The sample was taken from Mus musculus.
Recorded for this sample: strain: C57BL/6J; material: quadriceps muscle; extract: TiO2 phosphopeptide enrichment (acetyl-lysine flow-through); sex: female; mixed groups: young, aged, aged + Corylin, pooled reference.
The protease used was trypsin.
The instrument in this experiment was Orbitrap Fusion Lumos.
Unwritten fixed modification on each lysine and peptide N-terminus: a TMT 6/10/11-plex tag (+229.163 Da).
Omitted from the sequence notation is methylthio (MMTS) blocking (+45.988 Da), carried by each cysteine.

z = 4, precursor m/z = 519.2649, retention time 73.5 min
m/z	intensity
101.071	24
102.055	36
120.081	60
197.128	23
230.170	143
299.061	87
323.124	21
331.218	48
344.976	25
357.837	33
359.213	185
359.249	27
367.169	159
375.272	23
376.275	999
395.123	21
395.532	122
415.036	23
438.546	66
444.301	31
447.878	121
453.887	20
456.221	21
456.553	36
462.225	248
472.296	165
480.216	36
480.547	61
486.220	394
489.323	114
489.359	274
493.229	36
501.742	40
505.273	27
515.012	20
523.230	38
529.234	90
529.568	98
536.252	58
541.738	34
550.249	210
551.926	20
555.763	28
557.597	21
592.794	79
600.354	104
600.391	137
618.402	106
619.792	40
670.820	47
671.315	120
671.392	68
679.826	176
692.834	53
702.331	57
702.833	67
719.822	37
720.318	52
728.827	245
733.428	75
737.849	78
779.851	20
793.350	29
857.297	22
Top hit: ELQAFENIEDEIK and a calcium ion in place of two protons (+37.947 Da), position not fixed by the fragments (confidence 90%)
From protein: Calsequestrin-1 (Casq1, O09165)
Species: Mus musculus
Peak assignments:
Imm-Q	101.07
Imm-E	102.06
Imm-F	120.08
whole tag	230.17
a1	331.22
b1	359.21
y1-NH3	359.25
y1	376.28
internal E[Cation:Ca]NI	395.12
a2	444.30
b2	472.30
y2	489.36
precursor-NH3^4	515.01
b3	600.35
y3-H2O	600.39
y3	618.40
y8-H2O^2	619.79
b4	671.39
y9^2	702.33
y9^2+i	702.83
y4	733.43
y10^2	737.85